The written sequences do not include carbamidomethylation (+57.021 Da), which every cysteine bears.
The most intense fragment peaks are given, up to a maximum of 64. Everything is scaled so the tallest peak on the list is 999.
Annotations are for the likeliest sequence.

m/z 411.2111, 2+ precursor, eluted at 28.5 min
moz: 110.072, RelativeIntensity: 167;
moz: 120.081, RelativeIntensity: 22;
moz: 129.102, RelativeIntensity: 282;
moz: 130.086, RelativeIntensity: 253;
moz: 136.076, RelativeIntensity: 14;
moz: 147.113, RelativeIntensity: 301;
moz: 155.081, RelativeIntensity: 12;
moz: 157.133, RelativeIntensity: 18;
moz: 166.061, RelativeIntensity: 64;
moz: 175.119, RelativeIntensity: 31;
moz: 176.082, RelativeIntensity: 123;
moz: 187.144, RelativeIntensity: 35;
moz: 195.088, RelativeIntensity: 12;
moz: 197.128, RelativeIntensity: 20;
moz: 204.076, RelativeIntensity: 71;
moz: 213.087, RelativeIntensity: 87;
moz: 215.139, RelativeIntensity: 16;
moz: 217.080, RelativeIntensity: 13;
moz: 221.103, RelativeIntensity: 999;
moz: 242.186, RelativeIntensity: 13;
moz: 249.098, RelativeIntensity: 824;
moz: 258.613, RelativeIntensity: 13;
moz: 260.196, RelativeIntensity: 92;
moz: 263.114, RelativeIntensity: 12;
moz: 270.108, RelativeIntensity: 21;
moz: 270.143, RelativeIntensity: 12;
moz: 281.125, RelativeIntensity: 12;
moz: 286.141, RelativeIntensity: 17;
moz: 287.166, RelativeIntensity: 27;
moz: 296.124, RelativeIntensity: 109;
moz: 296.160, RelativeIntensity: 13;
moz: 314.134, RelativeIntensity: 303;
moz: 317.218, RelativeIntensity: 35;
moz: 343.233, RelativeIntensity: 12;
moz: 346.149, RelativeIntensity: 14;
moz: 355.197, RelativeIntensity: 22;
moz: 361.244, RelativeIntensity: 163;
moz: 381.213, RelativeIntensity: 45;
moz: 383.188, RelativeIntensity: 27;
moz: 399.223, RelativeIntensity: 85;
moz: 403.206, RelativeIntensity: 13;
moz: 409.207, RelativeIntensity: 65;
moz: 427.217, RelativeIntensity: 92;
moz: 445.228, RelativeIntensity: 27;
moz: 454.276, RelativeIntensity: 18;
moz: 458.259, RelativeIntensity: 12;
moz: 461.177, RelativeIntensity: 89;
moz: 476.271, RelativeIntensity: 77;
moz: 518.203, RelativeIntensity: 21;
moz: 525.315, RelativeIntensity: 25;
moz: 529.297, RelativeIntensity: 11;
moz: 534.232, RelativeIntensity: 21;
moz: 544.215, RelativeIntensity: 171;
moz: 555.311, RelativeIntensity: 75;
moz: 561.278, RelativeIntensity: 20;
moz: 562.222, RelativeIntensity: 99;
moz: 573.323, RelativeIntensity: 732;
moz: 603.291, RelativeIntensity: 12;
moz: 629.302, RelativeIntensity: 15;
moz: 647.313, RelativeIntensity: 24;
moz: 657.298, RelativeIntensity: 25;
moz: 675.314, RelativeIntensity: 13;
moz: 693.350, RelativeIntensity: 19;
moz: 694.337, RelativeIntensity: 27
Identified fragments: imm H 110.072 | y1-H2O 129.102 | y1-NH3 130.086 | y1 147.113 | TL-CO internal 187.144 | TL-H2O internal 197.128 | PD internal 213.087 | TL internal 215.139 | DT internal 217.080 | a2 221.103 | y2-H2O 242.186 | b2 249.098 | y2 260.196 | y5^2+ 287.166 | PDT-H2O internal 296.124 | PDT internal 314.134 | y3-H2O 343.233 | b3 346.149 | y3 361.244 | PDTL internal 427.217 | y4-H2O 458.259 | b4 461.177 | y4 476.271 | a5 534.232 | b5-H2O 544.215 | y5-H2O 555.311 | b5 562.222 | y5 573.323 | a6 647.313 | b6-H2O 657.298 | b6 675.314 | y6-NH3 693.350
Best hit: [Gln->pyro-Glu]-QHPDTLK
Assignment confidence: 0.50
Next best: [Gln->pyro-Glu]-QHPDTIK 0.50
I/L variants: identical fragment masses.
Measured neutral mass: 820.408 Da

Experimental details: Sample organism: Mus musculus. Experimental condition: genotype: wild type; material: skeletal muscle; extract: integral membrane fraction (carbonate-extracted); time: adult. Protein cleavage by trypsin.